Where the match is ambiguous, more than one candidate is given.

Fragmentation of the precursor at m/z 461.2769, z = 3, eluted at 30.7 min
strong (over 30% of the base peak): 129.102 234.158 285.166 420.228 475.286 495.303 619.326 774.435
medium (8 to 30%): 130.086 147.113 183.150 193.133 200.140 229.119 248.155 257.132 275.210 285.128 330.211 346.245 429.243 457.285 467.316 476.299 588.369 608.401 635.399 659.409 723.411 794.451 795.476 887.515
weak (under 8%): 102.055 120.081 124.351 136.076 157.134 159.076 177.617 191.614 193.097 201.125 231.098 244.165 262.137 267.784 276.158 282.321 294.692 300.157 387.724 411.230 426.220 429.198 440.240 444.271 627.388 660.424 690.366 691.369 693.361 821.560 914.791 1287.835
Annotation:
495.303  b4
285.166  b2
774.435  y7
475.286  y4
129.102  y1-H2O
723.411  b6
794.451  b7
887.515  y8
147.113  y1
588.369  y5
659.409  y6
248.155  b4²⁺
346.245  y3
229.119  int LD
275.210  y2
130.086  y1-NH3
330.211  y6²⁺
200.140  int AK
102.055  immonium E
294.692  y5²⁺
201.125  int LD-CO
300.157  int LDA
387.724  y7²⁺
191.614  b3²⁺
429.198  int DAIE
Interpretation: RQPILDAIEAKK (0.99)
Chemical formula: C61H108N18O18
Calculated monoisotopic mass: 1380.8089 Da
Backbone bonds with an ion: 10 of 11
Protein: Serine/threonine-protein kinase 4 (STK4, Q13043)
Position in protein: 470-481
Measured neutral mass: 1380.809 Da
Order taken from the database: R1-Q2

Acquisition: The origin of the sample is Homo sapiens. The digest was prepared with trypsin. Fragment ions were generated by HCD.